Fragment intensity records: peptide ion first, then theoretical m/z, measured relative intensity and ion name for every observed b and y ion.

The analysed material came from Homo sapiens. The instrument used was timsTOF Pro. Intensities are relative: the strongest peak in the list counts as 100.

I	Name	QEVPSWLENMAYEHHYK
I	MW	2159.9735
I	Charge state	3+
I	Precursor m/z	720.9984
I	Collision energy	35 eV
     Ion m/z    INTENSITY          ion
======================================
     310.176           44           y2
     357.172           46       y5(2+)
     357.177           56           b3
     438.704           48       y6(2+)
     447.235           68           y3
     454.230           33           b4
     474.222           56       y7(2+)
     539.742           39       y8(2+)
     584.294           64           y4
     596.764           60       y9(2+)
     661.285          100      y10(2+)
     713.337           48           y5
     717.827           60      y11(2+)
     727.341           25           b6
     810.867           53      y12(2+)
     840.425           35           b7
     876.400           38           y6
     902.909           60      y14(2+)
     947.437           79           y7
     952.443           84      y15(2+)
     969.468           12           b8
    1078.478           33           y8
    1083.510           30           b9
    1192.520           32           y9
    1214.551           39          b10
    1321.563           34          y10

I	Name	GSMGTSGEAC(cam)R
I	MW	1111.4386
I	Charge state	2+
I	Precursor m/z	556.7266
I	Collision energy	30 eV
     Ion m/z    INTENSITY          ion
======================================
     335.150          100           y2
     535.229           59           y4
     592.251           26           y5
     679.283           57           y6
     780.331           91           y7
     837.352           50           y8
     968.392           46           y9

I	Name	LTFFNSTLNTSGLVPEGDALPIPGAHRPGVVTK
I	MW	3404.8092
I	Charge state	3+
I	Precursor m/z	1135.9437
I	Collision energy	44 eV
     Ion m/z    INTENSITY          ion
======================================
     362.207           68           b3
     509.276           54           b4
     559.825           84      y11(2+)
     600.372           46           y6
     623.319           36           b5
     664.893           83      y13(2+)
     721.436           66      y14(2+)
     811.398           66           b7
     842.978           82      y17(2+)
     893.532           68           y8
     956.026          100      y19(2+)
    1118.643           23          y11
    1139.573           19          b10
    1241.674           45      y25(2+)
    1298.216           20      y26(2+)
    1348.740           57      y27(2+)
    1392.256           45      y28(2+)
    1495.779            8          b14
    1512.901           40          y15
    1596.346           43      y31(2+)

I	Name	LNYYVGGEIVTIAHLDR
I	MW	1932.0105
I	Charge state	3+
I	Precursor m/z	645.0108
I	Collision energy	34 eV
     Ion m/z    INTENSITY          ion
======================================
     228.134           43           b2
     391.198           19           b3
     462.767           31       y8(2+)
     540.289           62           y4
     554.261           34           b4
     583.830           41      y10(2+)
     611.326          100           y5
     612.341           47      y11(2+)
     640.852           98      y12(2+)
     690.386           40      y13(2+)
     724.410           81           y6
     771.917           36      y14(2+)
     825.458           44           y7
     853.449           40      y15(2+)
     896.415           18           b8
     924.526           36           y8
    1009.499           20           b9
    1037.610           23           y9
    1223.674           22          y11
    1280.696           48          y12

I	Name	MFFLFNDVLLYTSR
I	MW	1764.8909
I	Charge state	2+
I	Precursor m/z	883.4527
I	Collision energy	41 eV
     Ion m/z    INTENSITY          ion
======================================
     279.116          100           b2
     363.199           47           y3
     426.185           63           b3
     526.262           52           y4
     539.269           39           b4
     639.346           75           y5
     686.337           70           b5
     752.430           62           y6
     851.499           53           y7
     966.525           86           y8
    1080.568           66           y9
    1227.637           47          y10

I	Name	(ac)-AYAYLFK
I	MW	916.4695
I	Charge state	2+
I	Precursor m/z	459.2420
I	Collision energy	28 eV
     Ion m/z    INTENSITY          ion
======================================
     294.181           24           y2
     407.265           36           y3
     570.329           34           y4
     641.366          100           y5
     804.429           32           y6

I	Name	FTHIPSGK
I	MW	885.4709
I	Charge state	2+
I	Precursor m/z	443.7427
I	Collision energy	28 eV
     Ion m/z    INTENSITY          ion
======================================
     291.166          100           y3
     386.182           63           b3
     388.219           51           y4
     499.266           61           b4
     501.303           47           y5
     638.362           44           y6

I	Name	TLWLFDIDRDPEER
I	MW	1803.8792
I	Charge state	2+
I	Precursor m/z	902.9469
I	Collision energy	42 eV
     Ion m/z    INTENSITY          ion
======================================
     304.162           53           y2
     401.218           73           b3
     514.302           68           b4
     530.257          100           y4
     645.284           54           y5
     661.371           59           b5
     776.398           59           b6
     801.385           88           y6
     916.412           59           y7
    1029.496           74           y8
    1275.637           70          b10